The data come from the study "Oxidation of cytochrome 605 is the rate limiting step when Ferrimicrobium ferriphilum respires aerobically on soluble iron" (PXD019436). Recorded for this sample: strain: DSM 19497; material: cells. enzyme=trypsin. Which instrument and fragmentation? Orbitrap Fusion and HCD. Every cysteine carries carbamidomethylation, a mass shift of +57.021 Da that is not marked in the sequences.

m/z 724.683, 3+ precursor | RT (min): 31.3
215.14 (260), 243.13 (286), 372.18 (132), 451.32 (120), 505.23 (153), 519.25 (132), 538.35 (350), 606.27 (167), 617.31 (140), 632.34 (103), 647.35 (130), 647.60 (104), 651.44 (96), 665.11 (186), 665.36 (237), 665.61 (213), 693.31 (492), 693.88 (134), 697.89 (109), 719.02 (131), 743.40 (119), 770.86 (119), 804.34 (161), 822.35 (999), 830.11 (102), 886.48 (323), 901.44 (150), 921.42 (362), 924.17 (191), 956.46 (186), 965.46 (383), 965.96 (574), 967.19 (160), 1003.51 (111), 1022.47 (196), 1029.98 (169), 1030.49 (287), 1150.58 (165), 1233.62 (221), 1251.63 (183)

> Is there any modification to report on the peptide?
Negative.

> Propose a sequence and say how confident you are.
{"IEEFLKGEGFTVESTGDADK": "firm, 99%"}

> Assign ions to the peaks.
y(5)	505.23
y(6)	606.27
y(7)	693.31
y(8)	822.35
y(9)	921.42
y(10)	1022.47
y(15)^2	770.86
y(18)^2	965.46
y(19)^2	1029.98
b(2)	243.13
b(3)	372.18
b(4)	519.25
b(5)	632.34
b(9)	1003.51
b(10)	1150.58
b(11)	1251.63
y(8)-18	804.34
y(18)-18^2	956.46
b(6)-17	743.40
b(11)-18	1233.62
b(11)-18^2	617.31
a(2)	215.14
precursor-17^3	719.02
y(18)^2 M+1	965.96
y(19)^2 M+1	1030.49

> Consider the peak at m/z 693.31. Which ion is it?
The signal at m/z 693.31 corresponds to y(7), namely the last 7 residues (STGDADK), charge 1+.

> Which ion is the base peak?
mz=822.35; ion=y(8); description=the last 8 residues (ESTGDADK), charge 1+